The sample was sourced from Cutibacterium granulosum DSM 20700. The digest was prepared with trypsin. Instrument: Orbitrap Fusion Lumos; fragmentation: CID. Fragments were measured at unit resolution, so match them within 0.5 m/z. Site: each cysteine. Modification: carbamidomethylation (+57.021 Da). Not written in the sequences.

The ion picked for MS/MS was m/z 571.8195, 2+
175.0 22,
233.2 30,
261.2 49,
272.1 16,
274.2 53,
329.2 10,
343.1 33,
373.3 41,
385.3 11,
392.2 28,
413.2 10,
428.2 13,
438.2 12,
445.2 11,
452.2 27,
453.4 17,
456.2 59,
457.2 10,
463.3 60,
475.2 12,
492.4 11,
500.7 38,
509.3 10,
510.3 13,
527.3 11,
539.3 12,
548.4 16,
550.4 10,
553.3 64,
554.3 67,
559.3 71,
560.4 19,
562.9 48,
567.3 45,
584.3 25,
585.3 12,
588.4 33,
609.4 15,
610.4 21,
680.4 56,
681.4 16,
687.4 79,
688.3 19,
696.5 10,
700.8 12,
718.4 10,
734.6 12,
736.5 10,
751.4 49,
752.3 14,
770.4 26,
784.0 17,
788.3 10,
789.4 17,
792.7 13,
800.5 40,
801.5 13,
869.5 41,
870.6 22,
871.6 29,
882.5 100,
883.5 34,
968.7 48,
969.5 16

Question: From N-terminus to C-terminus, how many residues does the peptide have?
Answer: Peptide length = 10 residues.

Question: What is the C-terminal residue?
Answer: Arginine, i.e. R.

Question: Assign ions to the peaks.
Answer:
687.4	y5
559.3	y4
456.2	b5
274.2	y2
562.9	precursor-18^2+
968.7	b9
567.3	b6-17
373.3	y3
869.5	b8
800.5	y6
343.1	b4
871.6	y7
770.4	b7
584.3	b6
175.0	y1
870.6	b8 isotope
560.4	y4 isotope
688.3	y5 isotope
272.1	b3
969.5	b9 isotope
801.5	y6 isotope
438.2	b5-18
585.3	b6 isotope
457.2	b5 isotope

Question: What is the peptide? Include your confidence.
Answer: AAEALQWVVR
Reliability: near certain, 99%